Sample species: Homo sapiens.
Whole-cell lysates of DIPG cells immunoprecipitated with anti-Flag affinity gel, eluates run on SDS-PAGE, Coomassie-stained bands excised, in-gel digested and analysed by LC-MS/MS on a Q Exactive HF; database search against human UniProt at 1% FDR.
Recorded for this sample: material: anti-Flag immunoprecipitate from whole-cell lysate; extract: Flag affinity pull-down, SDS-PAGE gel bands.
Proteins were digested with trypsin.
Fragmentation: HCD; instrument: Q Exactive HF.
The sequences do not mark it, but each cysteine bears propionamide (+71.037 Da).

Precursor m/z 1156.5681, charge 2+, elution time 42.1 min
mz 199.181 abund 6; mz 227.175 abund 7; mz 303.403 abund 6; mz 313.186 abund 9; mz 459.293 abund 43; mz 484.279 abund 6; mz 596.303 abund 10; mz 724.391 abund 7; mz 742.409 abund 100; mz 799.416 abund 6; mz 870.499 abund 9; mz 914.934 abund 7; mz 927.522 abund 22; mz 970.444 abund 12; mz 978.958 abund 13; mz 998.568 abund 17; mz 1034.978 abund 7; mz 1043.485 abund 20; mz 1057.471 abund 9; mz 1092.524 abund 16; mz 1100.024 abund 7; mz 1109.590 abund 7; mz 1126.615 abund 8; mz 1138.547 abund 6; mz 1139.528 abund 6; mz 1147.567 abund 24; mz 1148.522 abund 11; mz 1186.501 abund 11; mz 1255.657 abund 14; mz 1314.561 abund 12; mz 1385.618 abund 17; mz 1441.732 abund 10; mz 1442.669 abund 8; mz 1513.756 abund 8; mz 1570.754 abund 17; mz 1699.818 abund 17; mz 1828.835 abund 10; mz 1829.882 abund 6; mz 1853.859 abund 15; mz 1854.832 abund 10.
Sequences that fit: no reliable match